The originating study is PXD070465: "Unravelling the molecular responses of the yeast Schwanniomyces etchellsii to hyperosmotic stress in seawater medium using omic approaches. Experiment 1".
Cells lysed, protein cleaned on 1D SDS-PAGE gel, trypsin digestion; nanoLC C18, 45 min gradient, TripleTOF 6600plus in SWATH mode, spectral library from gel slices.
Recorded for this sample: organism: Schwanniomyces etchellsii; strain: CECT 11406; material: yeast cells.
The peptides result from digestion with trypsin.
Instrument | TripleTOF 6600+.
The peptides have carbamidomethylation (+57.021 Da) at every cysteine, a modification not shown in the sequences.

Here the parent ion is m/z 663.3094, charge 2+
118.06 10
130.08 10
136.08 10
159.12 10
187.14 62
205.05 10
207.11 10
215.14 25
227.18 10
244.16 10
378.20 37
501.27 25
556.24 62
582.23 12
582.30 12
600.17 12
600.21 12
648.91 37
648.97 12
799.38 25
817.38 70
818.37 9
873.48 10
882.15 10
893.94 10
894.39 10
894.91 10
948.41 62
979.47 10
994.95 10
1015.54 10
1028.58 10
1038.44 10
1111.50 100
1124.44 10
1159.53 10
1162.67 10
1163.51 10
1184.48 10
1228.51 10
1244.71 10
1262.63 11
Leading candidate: TLYMSNDPTQR
Chance of being right: 0.90
Alternative assignments: none
Elemental formula: C55H88N16O20S
Explained intensity: 56%
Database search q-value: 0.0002
Observed mass: 1324.604 Da
Residues whose order the peaks leave open: T1-L2, S5-D7, P8-R11
Explained peaks:
- immonium Y, 136.08
- a2, 187.14
- b2, 215.14
- b3, 378.20
- y4, 501.27
- y9++, 556.24
- y7-H2O, 799.38
- y7, 817.38
- y8, 948.41
- y9, 1111.50